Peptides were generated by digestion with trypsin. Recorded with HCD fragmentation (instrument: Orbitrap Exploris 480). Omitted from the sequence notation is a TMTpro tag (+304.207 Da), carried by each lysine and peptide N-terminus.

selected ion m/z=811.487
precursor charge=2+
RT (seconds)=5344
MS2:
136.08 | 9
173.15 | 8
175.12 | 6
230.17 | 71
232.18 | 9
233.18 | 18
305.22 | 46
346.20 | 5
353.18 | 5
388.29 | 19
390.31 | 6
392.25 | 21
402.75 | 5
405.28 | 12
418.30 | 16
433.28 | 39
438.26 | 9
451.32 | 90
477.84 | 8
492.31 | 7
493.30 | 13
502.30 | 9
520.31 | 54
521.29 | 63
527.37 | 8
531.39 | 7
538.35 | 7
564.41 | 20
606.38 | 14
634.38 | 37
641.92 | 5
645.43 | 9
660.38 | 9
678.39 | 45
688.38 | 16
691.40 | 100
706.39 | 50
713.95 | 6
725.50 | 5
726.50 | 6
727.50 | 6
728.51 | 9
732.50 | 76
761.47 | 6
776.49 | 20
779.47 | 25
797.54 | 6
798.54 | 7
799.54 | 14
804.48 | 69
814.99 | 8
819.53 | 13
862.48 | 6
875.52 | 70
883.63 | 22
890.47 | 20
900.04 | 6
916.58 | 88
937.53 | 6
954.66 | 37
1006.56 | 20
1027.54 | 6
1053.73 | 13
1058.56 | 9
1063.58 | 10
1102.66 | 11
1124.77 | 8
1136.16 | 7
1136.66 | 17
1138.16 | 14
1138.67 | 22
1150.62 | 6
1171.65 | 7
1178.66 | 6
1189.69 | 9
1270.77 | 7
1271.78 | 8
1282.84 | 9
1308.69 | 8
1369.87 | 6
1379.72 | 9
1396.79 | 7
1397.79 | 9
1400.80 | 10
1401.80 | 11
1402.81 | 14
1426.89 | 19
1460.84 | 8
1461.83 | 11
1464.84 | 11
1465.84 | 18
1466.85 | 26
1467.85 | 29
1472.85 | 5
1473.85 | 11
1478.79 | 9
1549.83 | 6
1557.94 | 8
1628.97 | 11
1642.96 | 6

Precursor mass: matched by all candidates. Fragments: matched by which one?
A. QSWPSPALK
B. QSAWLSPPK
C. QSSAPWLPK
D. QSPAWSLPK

Which one? A, QSWPSPALK.

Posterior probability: 0.99
Peak annotations: 305.22 (whole tag) | 353.18 (int PSPA) | 405.28 (a1+) | 433.28 (b1+) | 451.32 (y1+) | 492.31 (a2+) | 502.30 (b2-H2O+) | 520.31 (b2+) | 564.41 (y2+) | 678.39 (a3+) | 688.38 (b3-H2O+) | 706.39 (b3+) | 732.50 (y4+) | 819.53 (y5+) | 862.48 (a5+) | 890.47 (b5+) | 916.58 (y6+) | 1058.56 (b7+) | 1102.66 (y7+) | 1171.65 (b8+) | 1189.69 (y8+)